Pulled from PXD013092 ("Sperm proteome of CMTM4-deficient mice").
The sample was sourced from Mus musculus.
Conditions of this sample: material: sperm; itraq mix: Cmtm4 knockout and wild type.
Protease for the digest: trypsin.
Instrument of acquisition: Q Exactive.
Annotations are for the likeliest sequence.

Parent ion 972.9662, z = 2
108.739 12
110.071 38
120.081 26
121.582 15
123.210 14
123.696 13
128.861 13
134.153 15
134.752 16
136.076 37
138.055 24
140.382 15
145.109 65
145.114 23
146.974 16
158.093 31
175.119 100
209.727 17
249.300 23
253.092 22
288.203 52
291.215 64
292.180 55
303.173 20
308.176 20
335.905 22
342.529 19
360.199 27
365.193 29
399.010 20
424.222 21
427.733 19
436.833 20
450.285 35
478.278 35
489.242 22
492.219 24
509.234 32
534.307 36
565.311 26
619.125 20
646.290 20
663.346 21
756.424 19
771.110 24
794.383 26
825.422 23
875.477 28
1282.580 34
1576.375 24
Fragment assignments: y1 = 175.119 | y2 = 303.173 | y3 = 360.199 | y4 = 489.242 | y7 = 794.383 | y11 = 1282.580 | b1 = 292.180 | b3 = 534.307 | b4 = 663.346 | y1-NH3 = 158.093 | F immonium = 120.081 | Y immonium = 136.076 | intact tag = 145.109
Candidate: (+144.10)-FLEETNC(+57.02)LYAAEGQR - very high
Calculated monoisotopic mass: 1943.9169 Da | Mass error: +0.5 ppm | Explained intensity: 36% | Backbone bonds with an ion: 8 of 14 | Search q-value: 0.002 | From protein: Cullin-4A (Cul4a, Q3TCH7) | Location: 235-249 | Neutral mass: 1943.918 Da | Stretches of unproven order: L2-E3, T5-L8, Y9-A11